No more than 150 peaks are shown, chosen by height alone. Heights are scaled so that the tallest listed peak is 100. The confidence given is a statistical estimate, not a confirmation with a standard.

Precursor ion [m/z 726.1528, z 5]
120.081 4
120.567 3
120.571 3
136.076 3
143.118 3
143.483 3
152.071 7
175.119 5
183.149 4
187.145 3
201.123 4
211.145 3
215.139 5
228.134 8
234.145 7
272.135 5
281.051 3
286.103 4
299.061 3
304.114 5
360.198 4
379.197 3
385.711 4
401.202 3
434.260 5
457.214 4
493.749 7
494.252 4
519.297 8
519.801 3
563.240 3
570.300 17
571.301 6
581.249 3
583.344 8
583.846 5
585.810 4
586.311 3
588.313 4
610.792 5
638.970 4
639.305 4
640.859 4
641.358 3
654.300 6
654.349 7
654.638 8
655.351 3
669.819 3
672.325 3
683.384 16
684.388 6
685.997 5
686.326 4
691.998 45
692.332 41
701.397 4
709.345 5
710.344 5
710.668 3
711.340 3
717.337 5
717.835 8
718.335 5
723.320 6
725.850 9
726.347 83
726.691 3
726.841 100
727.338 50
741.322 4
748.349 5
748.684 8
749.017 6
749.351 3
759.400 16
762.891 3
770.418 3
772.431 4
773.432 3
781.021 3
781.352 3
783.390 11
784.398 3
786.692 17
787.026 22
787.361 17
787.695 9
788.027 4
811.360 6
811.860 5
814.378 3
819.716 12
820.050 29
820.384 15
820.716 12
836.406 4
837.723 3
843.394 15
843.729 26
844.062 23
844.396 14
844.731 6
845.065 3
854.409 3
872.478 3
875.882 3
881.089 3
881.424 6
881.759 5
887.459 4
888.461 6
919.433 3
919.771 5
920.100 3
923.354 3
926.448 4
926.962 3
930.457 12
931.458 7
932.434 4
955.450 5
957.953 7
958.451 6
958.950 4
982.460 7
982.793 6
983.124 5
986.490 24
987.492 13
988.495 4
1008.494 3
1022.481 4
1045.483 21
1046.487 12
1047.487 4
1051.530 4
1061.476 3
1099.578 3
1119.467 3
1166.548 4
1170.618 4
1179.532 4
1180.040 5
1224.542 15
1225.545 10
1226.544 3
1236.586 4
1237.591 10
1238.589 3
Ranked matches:
1. RN[+0.9840]ANLISTDIAVDNDVNM[+15.9949]EEDDKPGPSRPATVR 80%
2. RNAN[+0.9840]LISTDIAVDNDVNM[+15.9949]EEDDKPGPSRPATVR 15%
Source protein: Condensin complex subunit capg-1 (capg-1, G5EFJ4); Position in protein: 1054-1086; Species: Caenorhabditis elegans
Fragment ions (best match): 820.05 is y22(3+) 13C; 843.73 is y23(3+) 13C; 986.49 is b9; 844.06 is y23(3+) 13C2; 787.03 is y21(3+) 13C; 787.36 is y21(3+) 13C2; 786.69 is y21(3+); 570.30 is b5; 683.38 is b6; 843.39 is y23(3+); 820.38 is y22(3+) 13C2; 844.40 is y23(3+) 13C3; 987.49 is b9 13C; 819.72 is y22(3+); 820.72 is y22(3+) 13C3; 787.70 is y21(3+) 13C3; 748.68 is y20(3+) 13C; 583.34 is y11(2+); 519.30 is y10(2+); 493.75 is b9(2+); 957.95 is y17(2+); 881.42 is y24(3+) 13C; 958.45 is y17(2+) 13C; 749.02 is y20(3+) 13C2; 684.39 is b6 13C; 571.30 is b5 13C; 881.76 is y24(3+) 13C2; 583.85 is y11(2+) 13C; 1180.04 is y21(2+) 13C; 748.35 is y20(3+); 175.12 is y1; 272.14 is b2; 304.11 is internal STD; 919.77 is y25(3+) 13C; 494.25 is b9(2+) 13C; 988.50 is b9 13C2; 1170.62 is b11; 640.86 is y12(2+); 286.10 is internal STD-18; 958.95 is y17(2+) 13C2; 585.81 is b11(2+); 1179.53 is y21(2+); 639.31 is y17(3+) 13C; 385.71 is b7(2+); 457.21 is b4; 638.97 is y17(3+); 401.20 is internal TDIA; 1099.58 is b10; 749.35 is y20(3+) 13C3; 641.36 is y12(2+) 13C; 881.09 is y24(3+); 519.80 is y10(2+) 13C; 770.42 is b7; 762.89 is y14(2+); 586.31 is b11(2+) 13C; 920.10 is y25(3+) 13C2; 919.43 is y25(3+)

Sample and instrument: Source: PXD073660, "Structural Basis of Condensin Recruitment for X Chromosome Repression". The specimen is from Caenorhabditis elegans. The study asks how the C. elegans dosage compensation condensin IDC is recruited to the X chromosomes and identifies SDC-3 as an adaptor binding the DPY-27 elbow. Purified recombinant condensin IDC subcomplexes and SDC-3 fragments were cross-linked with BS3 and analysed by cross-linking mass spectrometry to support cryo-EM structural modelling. The peptides come from proteins digested with trypsin. Instrument = Orbitrap Ascend.